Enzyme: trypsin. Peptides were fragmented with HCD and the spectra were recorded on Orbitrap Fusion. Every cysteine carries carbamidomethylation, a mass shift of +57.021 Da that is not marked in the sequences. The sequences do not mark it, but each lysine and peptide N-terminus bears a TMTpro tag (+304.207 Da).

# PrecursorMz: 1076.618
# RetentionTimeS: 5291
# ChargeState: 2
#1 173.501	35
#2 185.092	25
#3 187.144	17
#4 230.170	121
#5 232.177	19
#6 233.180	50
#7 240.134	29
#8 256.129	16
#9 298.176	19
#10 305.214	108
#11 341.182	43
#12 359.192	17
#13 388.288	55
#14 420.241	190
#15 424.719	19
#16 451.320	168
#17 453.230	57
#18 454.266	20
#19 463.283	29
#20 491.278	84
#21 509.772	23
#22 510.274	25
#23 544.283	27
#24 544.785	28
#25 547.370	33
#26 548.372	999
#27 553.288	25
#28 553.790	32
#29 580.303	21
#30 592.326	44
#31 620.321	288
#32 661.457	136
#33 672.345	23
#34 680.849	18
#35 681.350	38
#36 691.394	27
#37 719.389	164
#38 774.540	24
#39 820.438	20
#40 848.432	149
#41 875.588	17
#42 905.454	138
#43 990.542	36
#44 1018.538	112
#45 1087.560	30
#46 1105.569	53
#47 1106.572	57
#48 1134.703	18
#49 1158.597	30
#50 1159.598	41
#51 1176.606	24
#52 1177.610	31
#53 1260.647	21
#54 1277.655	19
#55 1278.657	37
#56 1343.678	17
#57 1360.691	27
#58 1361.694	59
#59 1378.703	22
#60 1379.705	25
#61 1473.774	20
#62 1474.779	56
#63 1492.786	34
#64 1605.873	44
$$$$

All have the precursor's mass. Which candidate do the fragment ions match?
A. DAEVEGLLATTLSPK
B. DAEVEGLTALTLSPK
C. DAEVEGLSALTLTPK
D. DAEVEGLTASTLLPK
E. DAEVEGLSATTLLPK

It is E, DAEVEGLSATTLLPK.

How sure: 99%
Fragment assignments: whole tag (305.21) | b(1) (420.24) | y(1) (451.32) | a(2) (463.28) | b(2) (491.28) | y(2) (548.37) | a(3) (592.33) | b(3) (620.32) | y(3) (661.46) | a(4) (691.39) | b(4) (719.39) | y(4) (774.54) | a(5) (820.44) | b(5) (848.43) | y(5) (875.59) | b(6) (905.45) | a(7) (990.54) | b(7) (1018.54) | b(8)-18 (1087.56) | b(8) (1105.57) | b(8) iso1 (1106.57) | y(8) (1134.70) | b(9)-18 (1158.60) | b(9)-18 iso1 (1159.60) | b(9) (1176.61) | b(9) iso1 (1177.61) | b(10) (1277.66) | b(11)-18 (1360.69) | b(11) (1378.70) | b(11) iso1 (1379.71) | b(12)-18 (1473.77)